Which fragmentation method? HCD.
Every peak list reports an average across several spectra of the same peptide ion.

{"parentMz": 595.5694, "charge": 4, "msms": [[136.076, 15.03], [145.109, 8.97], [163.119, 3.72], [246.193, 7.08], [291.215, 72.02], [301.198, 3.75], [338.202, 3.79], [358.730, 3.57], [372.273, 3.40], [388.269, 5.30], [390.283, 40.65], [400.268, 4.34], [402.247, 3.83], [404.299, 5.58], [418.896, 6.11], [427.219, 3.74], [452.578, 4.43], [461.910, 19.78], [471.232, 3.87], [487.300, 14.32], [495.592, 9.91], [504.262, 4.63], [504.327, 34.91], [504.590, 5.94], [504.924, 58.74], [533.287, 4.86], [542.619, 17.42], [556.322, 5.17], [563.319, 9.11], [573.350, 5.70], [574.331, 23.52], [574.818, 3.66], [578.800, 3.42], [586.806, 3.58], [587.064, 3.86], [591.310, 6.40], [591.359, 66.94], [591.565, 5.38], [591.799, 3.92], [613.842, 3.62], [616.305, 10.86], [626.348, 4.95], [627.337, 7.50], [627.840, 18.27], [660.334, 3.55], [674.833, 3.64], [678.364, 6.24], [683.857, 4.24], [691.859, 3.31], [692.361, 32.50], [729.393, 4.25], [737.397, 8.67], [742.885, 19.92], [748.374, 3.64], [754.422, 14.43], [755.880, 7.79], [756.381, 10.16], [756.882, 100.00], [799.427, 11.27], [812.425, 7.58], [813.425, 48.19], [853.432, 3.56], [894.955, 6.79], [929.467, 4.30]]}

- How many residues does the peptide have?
  15 amino acid residues.

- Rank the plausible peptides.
  1. (+144.10)-RYYPEK(+144.10)EEEIYSNVK(+144.10)	near certain, 99%

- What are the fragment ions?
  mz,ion
756.882,b_9++
291.215,y_1
591.359,y_4
504.924,b_9+++
813.425,b_10++
390.283,y_2
504.327,y_3
692.361,b_8++
574.331,y_4-NH3
461.910,b_8+++
627.840,b_7++
542.619,b_10+++
136.076,imm. Y
754.422,y_5
487.300,y_3-NH3
563.319,b_6++
145.109,whole tag
737.397,y_5-NH3
627.337,b_3
894.955,b_11++
591.310,precursor-NH3++++
418.896,b_7+++
573.350,y_4-H2O
591.565,precursor-NH3++++ iso1
929.467,b_12-H2O++
402.247,internal-EK(+144.10)
427.219,b_5++
748.374,b_9-NH3++
853.432,b_5
660.334,internal-EK(+144.10)EE
372.273,y_2-H2O

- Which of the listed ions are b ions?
  b3, b5, b6, b7, b8, b9, b10 and b11.

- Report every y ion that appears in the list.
  y1, y2, y3, y4 and y5.